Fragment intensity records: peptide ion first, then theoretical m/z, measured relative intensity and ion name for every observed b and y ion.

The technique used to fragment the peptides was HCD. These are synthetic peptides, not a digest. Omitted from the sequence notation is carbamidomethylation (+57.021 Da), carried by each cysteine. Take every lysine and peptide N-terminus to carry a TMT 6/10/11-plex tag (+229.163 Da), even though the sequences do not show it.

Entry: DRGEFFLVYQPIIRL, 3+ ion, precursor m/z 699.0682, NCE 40
132.10 20 y1+
251.15 40 b2++
279.66 40 b3++
288.20 150 y2+
306.22 60 y5++
344.18 370 b4++
345.20 90 b1+
401.29 140 y3+
417.72 300 b5++
491.25 819 b6++
501.30 40 b2+
514.37 120 y4+
547.80 999 b7++
597.33 629 b8++
611.42 849 y5+
678.86 190 b9++
687.36 190 b4+
739.48 160 y6+
742.89 180 b10++
834.43 140 b5+
876.00 40 y14++
902.55 509 y7+
981.50 260 b6+
1001.61 260 y8+
1094.58 240 b7+
1114.70 70 y9+
1193.65 90 b8+
1356.71 40 b9+

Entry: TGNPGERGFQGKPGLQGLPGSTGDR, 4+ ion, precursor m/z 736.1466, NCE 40
175.12 758 y1+
290.15 17 y2+
331.22 86 b1+
345.16 138 y7++
347.17 52 y3+
388.24 52 b2+
448.22 52 y4+
471.25 86 b7++
502.28 413 b3+
535.25 69 y5+
563.31 155 b12+++
592.27 172 y6+
599.34 17 b4+
614.67 121 b14+++
627.83 17 y13++
637.33 34 b10++
652.37 121 b15+++
656.36 86 b5+
665.84 34 b11++
689.32 999 y7+
695.05 241 b16+++
714.06 517 b17+++
719.73 52 y19+++
751.76 207 b18+++
785.40 155 b6+
802.41 103 y8+
803.11 52 b20+++
814.10 34 y22+++
832.12 17 b21+++
834.97 52 y15++
844.47 86 b12++
859.43 327 y9+
871.12 34 y24+++
898.99 52 y16++
921.50 34 b14++
923.16 241 b24+++
941.50 17 b7+
972.53 34 y17++
978.05 52 b15++
987.49 155 y10+
998.52 34 b8+
1001.04 103 y18++
1042.08 34 b16++
1070.59 86 b17++
1100.57 69 y11+
1127.13 52 b18++
1143.61 34 y20++
1157.59 69 y12+
1220.65 17 y22++
1254.64 327 y13+
1306.18 86 y24++
1330.67 52 b11+

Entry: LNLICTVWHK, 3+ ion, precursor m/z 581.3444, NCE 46
257.17 240 y2++
343.25 190 b1+
350.21 20 y3++
376.28 719 y1+
457.30 849 b2+
513.33 509 y2+
570.38 999 b3+
683.47 350 b4+
699.41 150 y3+
798.48 20 y4+
843.50 150 b5+
899.53 10 y5+
944.54 60 b6+

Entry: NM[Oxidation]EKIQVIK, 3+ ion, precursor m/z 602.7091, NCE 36
344.21 406 b1+
376.28 999 y1+
489.28 102 b4++
489.36 728 y2+
545.82 85 b5++
588.43 457 y3+
593.92 305 y6++
609.85 102 b6++
620.29 51 b3+
658.44 220 y7++
659.38 169 b7++
715.93 102 b8++
716.49 508 y4+
829.57 220 y5+

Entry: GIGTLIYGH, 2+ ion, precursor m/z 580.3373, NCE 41
156.08 809 y1+
213.10 410 y2+
287.19 100 b1+
376.16 100 y3+
400.28 100 b2+
457.30 180 b3+
489.25 10 y4+
558.34 999 b4+
671.43 889 b5+
784.51 290 b6+
947.58 50 b7+
1004.60 30 b8+

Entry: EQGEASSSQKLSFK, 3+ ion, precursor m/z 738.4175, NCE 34
359.21 709 b1+
376.28 669 y1+
487.27 250 b2+
523.34 270 y2+
540.86 350 y5++
544.29 90 b3+
604.89 150 y6++
610.38 679 y3+
648.41 200 y7++
673.34 400 b4+
691.92 310 y8++
723.46 450 y4+
735.44 240 y9++
744.37 180 b5+
745.90 999 b10++
770.96 559 y10++
802.44 490 b11++
831.40 180 b6+
835.48 100 y11++
845.95 340 b12++
863.99 529 y12++
919.49 340 b13++
928.02 460 y13++
1133.53 160 b9+

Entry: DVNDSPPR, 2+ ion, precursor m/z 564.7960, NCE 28
175.12 20 y1+
345.20 50 b1+
369.22 70 y3+
444.27 20 b2+
456.26 999 y4+
558.31 20 b3+
673.34 879 b4+
685.33 20 y6+
760.37 120 b5+
784.39 40 y7+
857.42 10 b6+